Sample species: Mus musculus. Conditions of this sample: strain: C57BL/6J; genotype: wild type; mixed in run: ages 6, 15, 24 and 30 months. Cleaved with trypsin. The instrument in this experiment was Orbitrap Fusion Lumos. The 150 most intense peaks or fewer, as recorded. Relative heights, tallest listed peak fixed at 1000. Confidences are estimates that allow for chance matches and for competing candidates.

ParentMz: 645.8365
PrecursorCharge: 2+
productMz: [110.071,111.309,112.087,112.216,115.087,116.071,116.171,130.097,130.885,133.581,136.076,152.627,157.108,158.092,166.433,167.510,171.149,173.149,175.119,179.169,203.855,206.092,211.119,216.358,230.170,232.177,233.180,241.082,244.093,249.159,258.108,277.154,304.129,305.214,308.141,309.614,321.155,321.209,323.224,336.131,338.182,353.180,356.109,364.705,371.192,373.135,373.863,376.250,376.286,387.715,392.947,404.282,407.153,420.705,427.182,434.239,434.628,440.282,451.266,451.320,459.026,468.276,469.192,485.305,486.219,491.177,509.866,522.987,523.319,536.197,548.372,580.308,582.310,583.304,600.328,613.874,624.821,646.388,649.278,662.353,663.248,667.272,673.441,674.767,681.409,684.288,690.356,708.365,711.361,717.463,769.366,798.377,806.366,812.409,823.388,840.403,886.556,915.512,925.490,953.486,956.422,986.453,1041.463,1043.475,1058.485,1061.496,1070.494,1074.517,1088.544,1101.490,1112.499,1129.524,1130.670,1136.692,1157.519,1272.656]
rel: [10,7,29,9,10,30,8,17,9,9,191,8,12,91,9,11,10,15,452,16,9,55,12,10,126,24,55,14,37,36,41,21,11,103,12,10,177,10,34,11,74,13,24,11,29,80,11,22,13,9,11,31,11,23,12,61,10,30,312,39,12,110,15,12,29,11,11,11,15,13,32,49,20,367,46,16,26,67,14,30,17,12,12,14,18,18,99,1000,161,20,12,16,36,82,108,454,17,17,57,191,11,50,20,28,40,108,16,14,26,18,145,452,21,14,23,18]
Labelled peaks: 175.12 is y1 | 338.18 is y2 | 451.27 is y3 | 580.31 is y4 | 708.37 is y5 | 823.39 is y6 | 468.28 is b1 | 583.30 is b2 | 711.36 is b3 | 840.40 is b4 | 953.49 is b5 | 157.11 is y1-H2O | 158.09 is y1-NH3 | 321.16 is y2-NH3 | 434.24 is y3-NH3 | 690.36 is y5-H2O | 806.37 is y6-NH3 | 440.28 is a1 | 812.41 is a4 | 925.49 is a5 | 244.09 is internal DQ | 249.16 is internal LY-CO | 258.11 is internal QE | 277.15 is internal LY | 353.18 is internal QEL-H2O | 371.19 is internal QEL | 373.14 is internal DQE | 486.22 is internal DQEL | 112.09 is imm. R-NH3 | 136.08 is imm. Y | 305.21 is whole tag
Top candidate: (tmtpro)-YDQELYR 0.99
Modified residues: a TMTpro tag on the N-terminus
Theoretical neutral mass: 1289.6577 Da
Precursor mass error: +0.6 ppm
Explained intensity: 66%
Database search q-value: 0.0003
Protein match: Ryanodine receptor 1 (Ryr1, E9PZQ0)
Position in protein: 2692-2698
Precursor neutral mass: 1289.658 Da
Order taken from the database: none